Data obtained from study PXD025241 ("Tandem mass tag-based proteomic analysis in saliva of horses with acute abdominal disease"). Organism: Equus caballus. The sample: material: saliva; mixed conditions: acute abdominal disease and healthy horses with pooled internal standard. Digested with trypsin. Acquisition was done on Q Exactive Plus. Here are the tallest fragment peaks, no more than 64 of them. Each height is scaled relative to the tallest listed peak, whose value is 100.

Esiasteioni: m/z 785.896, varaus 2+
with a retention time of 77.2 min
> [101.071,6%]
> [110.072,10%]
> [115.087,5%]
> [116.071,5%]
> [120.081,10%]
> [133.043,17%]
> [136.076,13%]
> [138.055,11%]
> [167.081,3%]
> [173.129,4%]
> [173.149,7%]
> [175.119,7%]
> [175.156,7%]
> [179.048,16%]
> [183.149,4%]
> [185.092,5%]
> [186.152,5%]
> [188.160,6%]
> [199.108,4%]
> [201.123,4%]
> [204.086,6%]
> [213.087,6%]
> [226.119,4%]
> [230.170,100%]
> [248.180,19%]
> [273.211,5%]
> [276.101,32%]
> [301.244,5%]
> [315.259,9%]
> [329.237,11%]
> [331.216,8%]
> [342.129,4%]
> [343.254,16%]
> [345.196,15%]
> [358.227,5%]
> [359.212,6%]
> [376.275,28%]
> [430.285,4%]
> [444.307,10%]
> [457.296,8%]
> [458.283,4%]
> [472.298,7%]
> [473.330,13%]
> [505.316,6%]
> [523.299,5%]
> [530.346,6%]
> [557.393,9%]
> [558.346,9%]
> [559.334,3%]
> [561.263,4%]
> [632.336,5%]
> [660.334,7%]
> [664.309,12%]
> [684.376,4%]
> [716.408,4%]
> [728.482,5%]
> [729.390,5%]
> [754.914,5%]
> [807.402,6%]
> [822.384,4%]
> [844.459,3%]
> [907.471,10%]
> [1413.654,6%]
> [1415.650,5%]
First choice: (+229.16)-DFGN(+0.98)SWEEK(+229.16) (confidence 50%)
Observed mass: 1569.777 Da
Identified fragments: tag ion at 230.170, y1 at 376.275, b1 at 345.196, b4 at 664.309, Imm-F at 120.081, y5 at 907.471, y2 at 505.316